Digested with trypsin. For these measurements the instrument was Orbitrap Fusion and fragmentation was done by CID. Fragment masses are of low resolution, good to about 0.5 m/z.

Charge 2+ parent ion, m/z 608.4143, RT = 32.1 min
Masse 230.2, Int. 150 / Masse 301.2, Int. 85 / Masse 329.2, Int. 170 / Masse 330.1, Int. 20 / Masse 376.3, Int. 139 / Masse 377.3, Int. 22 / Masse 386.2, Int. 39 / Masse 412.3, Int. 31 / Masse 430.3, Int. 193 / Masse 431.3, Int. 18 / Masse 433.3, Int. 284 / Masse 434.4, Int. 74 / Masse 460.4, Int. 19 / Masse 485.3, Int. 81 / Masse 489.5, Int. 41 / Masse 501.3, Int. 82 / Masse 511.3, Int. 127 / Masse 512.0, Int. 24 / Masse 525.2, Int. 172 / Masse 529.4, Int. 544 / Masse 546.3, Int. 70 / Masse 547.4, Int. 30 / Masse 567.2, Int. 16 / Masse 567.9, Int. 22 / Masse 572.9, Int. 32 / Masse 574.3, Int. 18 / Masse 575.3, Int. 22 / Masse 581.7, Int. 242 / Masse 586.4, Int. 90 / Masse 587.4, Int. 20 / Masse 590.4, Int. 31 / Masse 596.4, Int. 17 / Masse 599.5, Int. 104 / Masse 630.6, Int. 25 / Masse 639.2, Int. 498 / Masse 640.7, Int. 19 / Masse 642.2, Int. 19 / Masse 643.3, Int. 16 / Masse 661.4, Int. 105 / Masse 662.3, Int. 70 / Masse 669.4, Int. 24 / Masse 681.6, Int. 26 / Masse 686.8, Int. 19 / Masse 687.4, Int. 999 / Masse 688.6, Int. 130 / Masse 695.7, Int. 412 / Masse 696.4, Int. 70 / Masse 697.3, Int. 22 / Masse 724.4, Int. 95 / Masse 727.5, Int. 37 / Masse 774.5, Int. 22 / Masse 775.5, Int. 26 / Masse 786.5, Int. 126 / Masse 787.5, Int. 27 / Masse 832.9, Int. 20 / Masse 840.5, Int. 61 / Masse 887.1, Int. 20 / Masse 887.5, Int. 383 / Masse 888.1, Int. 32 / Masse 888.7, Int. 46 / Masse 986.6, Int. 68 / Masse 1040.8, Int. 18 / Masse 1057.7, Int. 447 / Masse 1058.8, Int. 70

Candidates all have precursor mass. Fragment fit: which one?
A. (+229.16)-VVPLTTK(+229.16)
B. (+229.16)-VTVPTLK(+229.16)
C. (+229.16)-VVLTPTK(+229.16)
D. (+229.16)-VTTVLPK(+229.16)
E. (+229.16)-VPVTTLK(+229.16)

B. Matches (b and y ions) = 5 for A, 11 for B, 6 for C, 8 for D and 8 for E.

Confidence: 99%
Interpreted peaks:
m/z 301.2: a1
m/z 329.2: b1
m/z 376.3: y1
m/z 377.3: y1 isotope
m/z 412.3: b2-18
m/z 430.3: b2
m/z 431.3: b2 isotope
m/z 489.5: y2
m/z 501.3: a3
m/z 511.3: b3-18
m/z 529.4: b3
m/z 590.4: y3
m/z 599.5: precursor-18^2
m/z 669.4: y4-18
m/z 687.4: y4
m/z 688.6: y4 isotope
m/z 727.5: b5
m/z 786.5: y5
m/z 787.5: y5 isotope
m/z 840.5: b6
m/z 887.5: y6